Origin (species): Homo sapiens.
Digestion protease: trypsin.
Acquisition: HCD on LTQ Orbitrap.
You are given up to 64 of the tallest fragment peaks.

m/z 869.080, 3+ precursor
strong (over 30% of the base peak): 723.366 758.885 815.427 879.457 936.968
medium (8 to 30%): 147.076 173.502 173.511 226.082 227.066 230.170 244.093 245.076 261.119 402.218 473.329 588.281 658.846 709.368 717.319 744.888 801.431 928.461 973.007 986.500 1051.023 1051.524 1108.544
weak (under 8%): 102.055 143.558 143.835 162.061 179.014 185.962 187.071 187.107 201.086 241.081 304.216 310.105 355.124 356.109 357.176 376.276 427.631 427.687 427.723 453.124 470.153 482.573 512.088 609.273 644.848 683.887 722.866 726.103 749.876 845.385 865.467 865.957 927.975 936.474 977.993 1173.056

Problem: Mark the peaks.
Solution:
ion	m/z
imm. E	102.055
y1	147.076
int GE	187.071
int EA	201.086
int ED-H2O	227.066
tag ion	230.170
y2-NH3	244.093
int ED	245.076
y2	261.119
int LQD	357.176
b2	402.218
b4	588.281
b8++	658.846
b5	717.319
b9++	723.366
b10-H2O++	749.876
b10++	758.885
b11++	815.427
b6	845.385
b12++	879.457
b13-NH3++	928.461
b13++	936.968
b14-NH3++	977.993
b14++	986.500
b15++	1051.023
b15++ isotope	1051.524
b16++	1108.544
b17++	1173.056

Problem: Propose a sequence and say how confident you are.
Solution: (tmt)-GDGEEQNK(tmt)EALQDVEDENQ - 99%

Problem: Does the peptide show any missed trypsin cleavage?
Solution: 1, located after K8.

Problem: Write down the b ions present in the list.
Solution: b2, b4, b5, b6, b8, b9, b10, b11, b12, b13, b14, b15, b16 and b17.